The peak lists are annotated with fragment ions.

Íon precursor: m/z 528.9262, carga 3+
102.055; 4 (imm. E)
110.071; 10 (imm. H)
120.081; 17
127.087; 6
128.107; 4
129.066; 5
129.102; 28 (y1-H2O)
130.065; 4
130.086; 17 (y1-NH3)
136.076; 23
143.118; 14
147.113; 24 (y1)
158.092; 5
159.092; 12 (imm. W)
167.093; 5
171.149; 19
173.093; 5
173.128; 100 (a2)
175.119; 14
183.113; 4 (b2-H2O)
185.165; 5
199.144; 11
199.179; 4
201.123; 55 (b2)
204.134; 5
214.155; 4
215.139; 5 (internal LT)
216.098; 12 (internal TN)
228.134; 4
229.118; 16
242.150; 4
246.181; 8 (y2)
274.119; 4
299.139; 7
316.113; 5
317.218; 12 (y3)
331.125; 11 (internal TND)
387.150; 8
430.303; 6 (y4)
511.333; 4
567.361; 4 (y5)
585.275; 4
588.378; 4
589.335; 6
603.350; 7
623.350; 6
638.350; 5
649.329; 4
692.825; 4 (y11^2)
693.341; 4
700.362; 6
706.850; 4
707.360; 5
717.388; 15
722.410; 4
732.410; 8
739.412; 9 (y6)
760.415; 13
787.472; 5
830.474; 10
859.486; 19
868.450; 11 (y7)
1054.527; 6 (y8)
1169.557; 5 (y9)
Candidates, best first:
#1 SLTNDWED(+57.02)HLAVK	moderate
Precursor neutral mass: 1583.757 Da

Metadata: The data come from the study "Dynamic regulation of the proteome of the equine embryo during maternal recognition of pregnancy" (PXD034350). Source organism: Equus caballus. Recorded for this sample: material: embryo (conceptus). Digestion enzyme: trypsin. The spectra come from Q Exactive HF, and fragmentation was by HCD.